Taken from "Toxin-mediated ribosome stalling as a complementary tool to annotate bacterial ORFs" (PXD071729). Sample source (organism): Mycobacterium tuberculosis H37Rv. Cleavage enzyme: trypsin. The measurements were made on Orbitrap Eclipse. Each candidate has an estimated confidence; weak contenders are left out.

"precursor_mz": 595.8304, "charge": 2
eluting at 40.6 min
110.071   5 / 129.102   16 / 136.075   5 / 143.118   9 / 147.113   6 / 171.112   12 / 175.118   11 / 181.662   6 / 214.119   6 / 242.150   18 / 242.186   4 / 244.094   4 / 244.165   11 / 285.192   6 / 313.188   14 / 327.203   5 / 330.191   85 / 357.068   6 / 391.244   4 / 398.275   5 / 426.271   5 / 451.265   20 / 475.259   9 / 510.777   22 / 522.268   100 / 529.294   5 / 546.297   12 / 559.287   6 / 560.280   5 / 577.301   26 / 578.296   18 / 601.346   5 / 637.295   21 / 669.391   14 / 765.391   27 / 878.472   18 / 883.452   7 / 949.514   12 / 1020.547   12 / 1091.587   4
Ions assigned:
522.268,y(4)
765.391,y(6)
510.777,y(9)(2+)
637.295,y(5)
242.150,b(3)
878.472,y(7)
313.188,b(4)
669.391,b(7)
171.112,b(2)
546.297,y(10)(2+)
1020.547,y(9)
949.514,y(8)
175.118,y(1)
475.259,y(8)(2+)
143.118,a(2)
214.119,AAA internal
285.192,a(4)
136.075,imm Y
327.203,AAAL internal
426.271,b(5)
398.275,a(5)
242.186,LK internal
1091.587,y(10)
Best hit: VAAALKDPSYR [high, 99%]
Mods: none
Theoretical neutral mass: 1189.6455 Da
Matched intensity: 60%
Bond coverage: 8 of 10
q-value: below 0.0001
Source protein: ESX-1 secretion system protein EccA1 (eccA1, P9WPH9)
Location: 241-251
Taxon: Mycobacterium tuberculosis
Precursor neutral mass: 1189.646 Da
Residues whose order the peaks leave open: P8-Y10